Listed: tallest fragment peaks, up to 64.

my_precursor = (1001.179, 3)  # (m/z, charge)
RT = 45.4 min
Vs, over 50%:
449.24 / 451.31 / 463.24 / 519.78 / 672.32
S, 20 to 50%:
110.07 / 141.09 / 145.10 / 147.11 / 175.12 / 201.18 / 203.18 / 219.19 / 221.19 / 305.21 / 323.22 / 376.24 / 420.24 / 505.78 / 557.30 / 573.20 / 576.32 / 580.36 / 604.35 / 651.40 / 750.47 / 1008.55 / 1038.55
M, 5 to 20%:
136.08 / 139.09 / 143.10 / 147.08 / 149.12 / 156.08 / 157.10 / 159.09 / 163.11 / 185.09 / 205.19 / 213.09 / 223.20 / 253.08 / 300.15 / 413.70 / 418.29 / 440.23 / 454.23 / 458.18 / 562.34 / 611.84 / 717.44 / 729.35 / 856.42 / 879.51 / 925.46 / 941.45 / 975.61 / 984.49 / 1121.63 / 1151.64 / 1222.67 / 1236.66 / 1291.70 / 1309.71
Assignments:
451.31: y1
580.36: y2
651.40: y3
750.47: y4
879.51: y5
1008.55: y6
1121.63: y7
1236.66: y8
420.24: b1
557.30: b2
562.34: y2-H2O
454.23: b6-NH3^2
300.15: internal-EVA
573.20: internal-PDGGMD
110.07: imm(H)
Call: (itraq8)-DHNGPVLIASPDGGMDIEEVAEK(itraq8), probability 90%
PTMs: an iTRAQ 8-plex tag on the N-terminus and an iTRAQ 8-plex tag on K23
Formula: C115[13C]14H209N33[15N]2O44S
Share of listed intensity explained: 25%
Backbone bonds with an ion: 10 of 22
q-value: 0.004
Protein: Succinate--CoA ligase [GDP-forming] subunit beta, mitochondrial (C7M84_020658, A0A423U904)
Residues: 153-175
Protein's organism: Penaeus vannamei
Observed mass: 3000.515 Da
Order taken from the database: N3-M15

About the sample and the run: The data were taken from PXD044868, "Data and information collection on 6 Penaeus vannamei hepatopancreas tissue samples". Taxonomy: Penaeus vannamei. Conditions of this sample: material: hepatopancreas; treatment: white spot syndrome virus infection; time: 12 h post infection. The protease used was trypsin. MS/MS acquired on Q Exactive HF.